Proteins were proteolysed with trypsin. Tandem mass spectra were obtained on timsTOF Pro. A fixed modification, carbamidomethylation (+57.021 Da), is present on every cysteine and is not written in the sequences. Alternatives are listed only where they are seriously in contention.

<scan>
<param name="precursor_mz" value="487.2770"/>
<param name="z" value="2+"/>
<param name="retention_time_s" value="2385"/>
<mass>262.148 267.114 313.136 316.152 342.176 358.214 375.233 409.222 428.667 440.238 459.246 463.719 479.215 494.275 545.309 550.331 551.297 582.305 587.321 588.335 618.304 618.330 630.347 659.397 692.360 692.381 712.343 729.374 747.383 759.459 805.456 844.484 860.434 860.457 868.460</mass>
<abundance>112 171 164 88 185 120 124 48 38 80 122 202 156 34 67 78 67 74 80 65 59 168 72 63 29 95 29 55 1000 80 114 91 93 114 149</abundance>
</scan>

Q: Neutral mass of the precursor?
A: 972.539 Da, i.e. (m/z − 1.00728) × 2.

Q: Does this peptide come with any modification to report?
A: No reportable modification.

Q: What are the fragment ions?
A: 262.148 [y2 +SR] | 375.233 [y3 +L] | 618.330 [y5 +GW] | 747.383 [y6 +E] | 860.457 [y7 +L] | 358.214 [y3-NH3] | 729.374 [y6-H2O]

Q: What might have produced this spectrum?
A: LLEGWLSR
Confidence: 99%